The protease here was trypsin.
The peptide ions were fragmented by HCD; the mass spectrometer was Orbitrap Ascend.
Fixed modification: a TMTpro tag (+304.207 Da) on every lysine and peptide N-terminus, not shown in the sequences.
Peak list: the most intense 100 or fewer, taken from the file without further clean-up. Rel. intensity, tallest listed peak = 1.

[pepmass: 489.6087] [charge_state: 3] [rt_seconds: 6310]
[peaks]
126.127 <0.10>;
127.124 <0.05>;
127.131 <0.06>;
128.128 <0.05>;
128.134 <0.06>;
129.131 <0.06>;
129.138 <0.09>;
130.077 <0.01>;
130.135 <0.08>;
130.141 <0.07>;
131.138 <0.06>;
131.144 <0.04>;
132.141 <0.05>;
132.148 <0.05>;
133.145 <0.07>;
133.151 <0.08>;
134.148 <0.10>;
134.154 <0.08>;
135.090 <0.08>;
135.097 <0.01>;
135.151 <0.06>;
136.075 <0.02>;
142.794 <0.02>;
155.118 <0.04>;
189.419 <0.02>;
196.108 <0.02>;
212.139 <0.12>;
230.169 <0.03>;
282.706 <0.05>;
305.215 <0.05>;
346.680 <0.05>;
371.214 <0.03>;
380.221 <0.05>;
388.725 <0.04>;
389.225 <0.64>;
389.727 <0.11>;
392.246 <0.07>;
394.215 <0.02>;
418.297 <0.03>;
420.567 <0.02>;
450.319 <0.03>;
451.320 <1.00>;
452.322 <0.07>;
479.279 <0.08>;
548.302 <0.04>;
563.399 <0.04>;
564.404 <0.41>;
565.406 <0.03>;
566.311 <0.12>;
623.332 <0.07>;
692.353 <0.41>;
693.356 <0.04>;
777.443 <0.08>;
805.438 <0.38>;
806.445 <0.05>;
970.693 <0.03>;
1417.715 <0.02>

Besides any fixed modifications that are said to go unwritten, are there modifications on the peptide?
Yep: phosphorylation on S5.

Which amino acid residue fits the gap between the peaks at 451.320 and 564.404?
Spacing 113.084 -> leucine or isoleucine (L/I), residue mass 113.084.

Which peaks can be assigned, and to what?
126.13 reporter ion; 127.12 reporter ion; 127.13 reporter ion; 128.13 reporter ion; 128.13 reporter ion; 129.13 reporter ion; 129.14 reporter ion; 130.14 reporter ion; 130.14 reporter ion; 131.14 reporter ion; 131.14 reporter ion; 132.14 reporter ion; 132.15 reporter ion; 133.15 reporter ion; 133.15 reporter ion; 134.15 reporter ion; 134.15 reporter ion; 135.15 reporter ion; 282.71 y2^2; 305.22 whole tag; 392.25 b1; 451.32 y1; 452.32 y1 13C; 479.28 b2; 548.30 b3-18; 564.40 y2; 565.41 y2 13C; 566.31 b3; 623.33 b4; 692.35 b5-98; 693.36 b5-98 13C; 805.44 b6-98; 806.45 b6-98 13C

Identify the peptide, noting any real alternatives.
#1 SSSGS(ph)LLK | 99%

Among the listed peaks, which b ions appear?
b1, b2, b3 and b4.

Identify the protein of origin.
Intraflagellar transport protein 140 homolog (IFT140, Q96RY7), residues 189 to 196.